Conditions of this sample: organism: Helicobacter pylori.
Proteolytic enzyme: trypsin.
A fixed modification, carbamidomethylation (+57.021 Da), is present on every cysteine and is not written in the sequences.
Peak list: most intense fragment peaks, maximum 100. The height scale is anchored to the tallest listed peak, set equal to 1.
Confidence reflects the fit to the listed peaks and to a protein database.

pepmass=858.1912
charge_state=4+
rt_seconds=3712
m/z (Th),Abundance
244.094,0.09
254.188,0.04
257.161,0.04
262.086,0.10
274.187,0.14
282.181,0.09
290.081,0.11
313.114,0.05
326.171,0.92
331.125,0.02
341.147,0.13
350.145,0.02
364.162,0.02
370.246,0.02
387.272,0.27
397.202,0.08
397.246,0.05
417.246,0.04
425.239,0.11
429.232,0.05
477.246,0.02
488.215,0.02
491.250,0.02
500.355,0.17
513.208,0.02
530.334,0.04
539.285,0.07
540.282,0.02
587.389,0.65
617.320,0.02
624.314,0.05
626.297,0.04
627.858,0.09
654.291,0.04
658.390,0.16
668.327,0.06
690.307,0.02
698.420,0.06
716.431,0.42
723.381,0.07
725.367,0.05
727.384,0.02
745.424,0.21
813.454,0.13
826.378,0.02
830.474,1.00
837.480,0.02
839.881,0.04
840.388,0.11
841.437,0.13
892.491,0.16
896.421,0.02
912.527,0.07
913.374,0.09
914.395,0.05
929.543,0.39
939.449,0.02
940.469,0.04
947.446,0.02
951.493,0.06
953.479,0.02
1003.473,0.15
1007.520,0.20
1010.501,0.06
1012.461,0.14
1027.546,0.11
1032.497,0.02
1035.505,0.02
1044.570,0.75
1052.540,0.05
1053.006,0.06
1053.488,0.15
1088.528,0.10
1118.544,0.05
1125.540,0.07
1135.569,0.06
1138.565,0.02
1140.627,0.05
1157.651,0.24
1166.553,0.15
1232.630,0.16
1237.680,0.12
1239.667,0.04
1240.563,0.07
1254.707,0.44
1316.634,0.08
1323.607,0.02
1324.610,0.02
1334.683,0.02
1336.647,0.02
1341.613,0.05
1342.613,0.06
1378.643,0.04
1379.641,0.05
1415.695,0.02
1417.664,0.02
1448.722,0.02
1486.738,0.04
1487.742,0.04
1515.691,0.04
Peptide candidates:
  ISVECTPEHLPDHYLVDVAPLDVNESILVR: firm
Molecular formula: C152H241N39O49S; Calculated mass: 3428.7286 Da; Precursor mass error: +2.1 ppm; Bond coverage: 18 of 29; From protein: Large ribosomal subunit protein bL25 (rplY, A0A1V3B3I8); Organism: Helicobacter pylori; Precursor neutral mass: 3428.736 Da; Order taken from the database: I1-E4, C5-L10, P11-D12, V16-D17, V29-R30
Fragment assignments:
- 244.094: int. NE
- 257.161: y2-17
- 262.086: int. CT
- 274.187: y2
- 282.181: b3-18
- 313.114: int. NES-18
- 326.171: int. LPD
- 331.125: int. NES
- 350.145: int. PDH
- 364.162: int. PEH
- 370.246: y3-17
- 387.272: y3
- 425.239: int. PLDV
- 429.232: b4
- 477.246: int. PEHL
- 491.250: int. YLVD
- 500.355: y4
- 513.208: int. PDHY
- 539.285: int. PLDVN
- 540.282: int. PLDVN isotope
- 587.389: y5
- 626.297: int. PDHYL
- 627.858: y11^2
- 668.327: int. PLDVNE
- 698.420: y6-18
- 716.431: y6
- 725.367: int. PDHYLV
- 813.454: y7-17
- 830.474: y7
- 839.881: b14^2
- 896.421: b15^2
- 929.543: y8
- 1003.473: b17^2
- 1027.546: y9-17
- 1044.570: y9
- 1053.006: b18^2
- 1088.528: b19^2
- 1138.565: a10
- 1140.627: y10-17
- 1157.651: y10
- 1166.553: b10
- 1237.680: y11-17
- 1254.707: y11
- 1378.643: b12
- 1379.641: b12 isotope
- 1515.691: b13
Likely interfering peptide: CEPFEHLVIDTPQDFSGAIIER, 3+, precursor 858.42. Ions: b2 290.081, y3 417.246, y4 530.334, y6 658.390, y7 745.424, y8 892.491, y9 1007.520, b8 1012.461, b9 1125.540, y10 1135.569, y11 1232.630, b10 1240.563, b11 1341.613, y13 1448.722